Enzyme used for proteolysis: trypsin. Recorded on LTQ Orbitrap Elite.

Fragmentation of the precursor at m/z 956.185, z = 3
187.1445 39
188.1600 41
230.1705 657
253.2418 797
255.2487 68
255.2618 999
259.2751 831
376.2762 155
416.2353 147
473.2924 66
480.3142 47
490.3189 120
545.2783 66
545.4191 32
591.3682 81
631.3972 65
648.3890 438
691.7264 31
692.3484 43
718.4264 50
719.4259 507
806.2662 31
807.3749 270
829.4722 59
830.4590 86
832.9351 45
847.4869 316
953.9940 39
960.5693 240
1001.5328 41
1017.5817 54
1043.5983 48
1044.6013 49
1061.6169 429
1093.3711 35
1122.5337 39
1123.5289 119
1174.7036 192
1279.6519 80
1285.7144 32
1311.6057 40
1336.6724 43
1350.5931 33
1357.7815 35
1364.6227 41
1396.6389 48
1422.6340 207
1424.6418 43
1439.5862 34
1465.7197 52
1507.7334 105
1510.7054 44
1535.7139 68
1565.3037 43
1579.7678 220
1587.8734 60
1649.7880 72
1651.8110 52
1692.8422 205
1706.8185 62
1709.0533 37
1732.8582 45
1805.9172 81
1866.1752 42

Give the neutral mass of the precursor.
The calculation (m/z − 1.00728) × 3 returns 2865.533 Da.

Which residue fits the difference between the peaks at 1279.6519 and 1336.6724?
Gap of 57.0205 observed, consistent with residue mass 57.0215 for glycine (G).

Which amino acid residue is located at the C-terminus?
Lysine, symbol K.

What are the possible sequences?
(tmt)-ADEFDK(tmt)DGENIITLQAGTNK(tmt) (prob. 99%)

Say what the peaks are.
230.1705: whole tag
376.2762: y1
416.2353: b2
473.2924: y2-NH3
490.3189: y2
545.2783: b3
591.3682: y3
648.3890: y4
692.3484: b4
719.4259: y5
807.3749: b5
829.4722: y6-H2O
830.4590: y6-NH3
847.4869: y6
953.9940: b13^2
960.5693: y7
1001.5328: b14-H2O^2
1043.5983: y8-H2O
1044.6013: y8-NH3
1061.6169: y8
1174.7036: y9
1279.6519: b7
1336.6724: b8
1465.7197: b9
1579.7678: b10
1692.8422: b11
1805.9172: b12

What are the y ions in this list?
y1, y2, y3, y4, y5, y6, y7, y8 and y9.

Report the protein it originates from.
Transgelin (MGAL_10B011673, A0A8B6E9J1), residues 244 to 263.

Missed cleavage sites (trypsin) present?
Uncut after K6; total 1.

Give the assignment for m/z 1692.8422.
The identity of the m/z 1692.8422 peak is b11: the first 11 residues (ADEFDKDGENI), charge 1+.